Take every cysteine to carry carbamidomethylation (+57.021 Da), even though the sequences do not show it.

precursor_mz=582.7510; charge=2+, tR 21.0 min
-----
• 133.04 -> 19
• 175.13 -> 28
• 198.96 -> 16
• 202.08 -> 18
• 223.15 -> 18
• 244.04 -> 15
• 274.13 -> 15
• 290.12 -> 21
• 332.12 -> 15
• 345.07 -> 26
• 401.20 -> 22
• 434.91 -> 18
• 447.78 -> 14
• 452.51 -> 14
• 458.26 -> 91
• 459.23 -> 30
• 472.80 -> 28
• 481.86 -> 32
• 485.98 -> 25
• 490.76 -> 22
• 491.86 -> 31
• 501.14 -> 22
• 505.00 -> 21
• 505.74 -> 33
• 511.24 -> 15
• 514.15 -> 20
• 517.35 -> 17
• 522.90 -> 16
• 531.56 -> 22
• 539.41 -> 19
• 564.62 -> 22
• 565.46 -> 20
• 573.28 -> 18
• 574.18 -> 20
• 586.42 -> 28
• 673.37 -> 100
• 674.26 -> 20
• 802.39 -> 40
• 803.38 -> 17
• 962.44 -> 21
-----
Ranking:
- DSCESQPSVR	firm
Modified residues: only the fixed ones | Formula: C44H73N15O20S | Error: -0.2 ppm | Bond coverage: 7 of 9 | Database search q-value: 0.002 | Source protein: Isoform 2 of HBS1-like protein (HBS1L, Q9Y450-2) | Location: 234-243 | Measured neutral mass: 1163.487 Da
Peaks accounted for: {"175.13": "y1", "274.13": "y2", "345.07": "b3-H2O", "458.26": "y4", "459.23": "y4 13C", "481.86": "y8^2+", "586.42": "y5", "673.37": "y6", "674.26": "y6 13C", "802.39": "y7", "803.38": "y7 13C", "962.44": "y8"}

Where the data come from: Sample origin: Homo sapiens. Digest: trypsin. The measurements used Orbitrap Fusion as the mass spectrometer and HCD for fragmentation. Fragment masses are of low resolution, good to about 0.5 m/z.